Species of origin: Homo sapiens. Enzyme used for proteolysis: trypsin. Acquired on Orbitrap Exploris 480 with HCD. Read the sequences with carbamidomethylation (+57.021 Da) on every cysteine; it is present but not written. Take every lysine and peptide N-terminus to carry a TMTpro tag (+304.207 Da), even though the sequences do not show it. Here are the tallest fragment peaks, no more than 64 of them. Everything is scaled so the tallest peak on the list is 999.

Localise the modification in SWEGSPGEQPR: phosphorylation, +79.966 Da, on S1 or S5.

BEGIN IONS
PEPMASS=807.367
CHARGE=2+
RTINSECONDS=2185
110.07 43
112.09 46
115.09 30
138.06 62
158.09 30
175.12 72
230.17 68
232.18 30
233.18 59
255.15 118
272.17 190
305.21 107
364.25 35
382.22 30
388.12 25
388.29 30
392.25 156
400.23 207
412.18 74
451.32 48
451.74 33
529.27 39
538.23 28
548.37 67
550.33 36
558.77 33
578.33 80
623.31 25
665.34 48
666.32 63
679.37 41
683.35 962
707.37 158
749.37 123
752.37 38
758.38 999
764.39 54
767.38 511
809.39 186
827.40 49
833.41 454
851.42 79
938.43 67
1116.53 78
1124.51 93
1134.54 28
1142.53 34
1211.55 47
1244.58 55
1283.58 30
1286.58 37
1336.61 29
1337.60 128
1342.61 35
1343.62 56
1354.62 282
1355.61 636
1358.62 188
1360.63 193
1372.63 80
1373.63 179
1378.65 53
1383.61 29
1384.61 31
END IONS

It sits on S5: SWEGS[Phospho]PGEQPR. Modification at S5 explains b1 at 392.25, b2 at 578.33 and b3 at 707.37; modification at S1 does not.

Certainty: almost certain, 99%
Matched peaks: 758.38 [precursor-H3PO4++] | 683.35 [y6] | 833.41 [b5-H3PO4] | 400.23 [y3] | 272.17 [y2] | 809.39 [y8-H3PO4] | 707.37 [b3] | 392.25 [b1] | 255.15 [y2-NH3] | 305.21 [tag ion] | 1124.51 [y10-H3PO4] | 578.33 [b2] | 1116.53 [b8-H3PO4] | 412.18 [internal-PGEQ] | 175.12 [y1] | 938.43 [y9-H3PO4] | 666.32 [y6-NH3] | 1244.58 [b9-H3PO4] | 764.39 [b4] | 665.34 [y6-H2O] | 112.09 [immonium R-NH3] | 679.37 [a3] | 529.27 [y4] | 752.37 [y7-H3PO4] | 550.33 [a2] | 364.25 [a1] | 158.09 [y1-NH3] | 382.22 [y3-H2O]